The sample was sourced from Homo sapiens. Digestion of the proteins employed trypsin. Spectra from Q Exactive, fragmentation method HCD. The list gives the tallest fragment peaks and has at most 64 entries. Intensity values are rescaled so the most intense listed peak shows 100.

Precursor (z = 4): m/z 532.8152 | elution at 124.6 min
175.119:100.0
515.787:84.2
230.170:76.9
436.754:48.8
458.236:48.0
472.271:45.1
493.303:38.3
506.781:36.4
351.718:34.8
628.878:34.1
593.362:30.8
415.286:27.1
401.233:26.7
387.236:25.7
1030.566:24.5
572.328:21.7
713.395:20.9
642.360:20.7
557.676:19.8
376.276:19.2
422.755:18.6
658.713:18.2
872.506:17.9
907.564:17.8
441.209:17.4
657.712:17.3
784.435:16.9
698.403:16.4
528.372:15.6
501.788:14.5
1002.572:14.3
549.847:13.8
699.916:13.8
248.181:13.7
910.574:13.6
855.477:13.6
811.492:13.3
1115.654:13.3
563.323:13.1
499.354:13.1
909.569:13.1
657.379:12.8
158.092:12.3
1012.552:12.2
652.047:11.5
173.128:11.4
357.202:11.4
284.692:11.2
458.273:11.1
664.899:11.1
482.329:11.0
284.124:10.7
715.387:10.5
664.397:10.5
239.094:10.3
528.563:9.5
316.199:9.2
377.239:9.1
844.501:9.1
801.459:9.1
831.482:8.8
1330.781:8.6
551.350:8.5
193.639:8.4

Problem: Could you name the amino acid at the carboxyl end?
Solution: Arginine, R.

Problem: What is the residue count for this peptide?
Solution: Residues: 16.

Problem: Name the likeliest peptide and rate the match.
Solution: (tmt)-RLC(cam)AAAASILGK(tmt)PADR - secure

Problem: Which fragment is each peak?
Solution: {"175.119": "y1", "515.787": "b8++", "230.170": "cleaved tag", "436.754": "b6++", "458.236": "y4", "472.271": "b7++", "493.303": "y7++", "506.781": "b8-H2O++", "593.362": "y9++", "415.286": "int GK(tmt)", "401.233": "b5++", "1030.566": "b8", "572.328": "b9++", "713.395": "b4-NH3", "642.360": "b3-NH3", "557.676": "b12+++", "441.209": "y4-NH3", "784.435": "b5-NH3", "528.372": "int LGK(tmt)", "1002.572": "a8", "549.847": "y8++", "699.916": "y12++", "855.477": "b6-NH3", "563.323": "b9-H2O++", "499.354": "b2", "657.379": "b11++", "158.092": "y1-NH3", "1012.552": "b8-H2O", "652.047": "b15+++", "357.202": "b4-NH3++", "664.899": "y11++ M+1", "482.329": "b2-NH3", "284.124": "int PAD", "664.397": "y11++", "528.563": "precursor-NH3++++", "801.459": "b5", "193.639": "b1++"}

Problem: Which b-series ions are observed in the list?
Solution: b1, b2, b5, b6, b7, b8, b9, b11, b12 and b15.

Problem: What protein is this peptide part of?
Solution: D-dopachrome decarboxylase (DDT, P30046), residues 22 to 37 (other genes whose proteins hold it: 1).

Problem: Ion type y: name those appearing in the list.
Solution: y1, y4, y7, y8, y9, y11 and y12.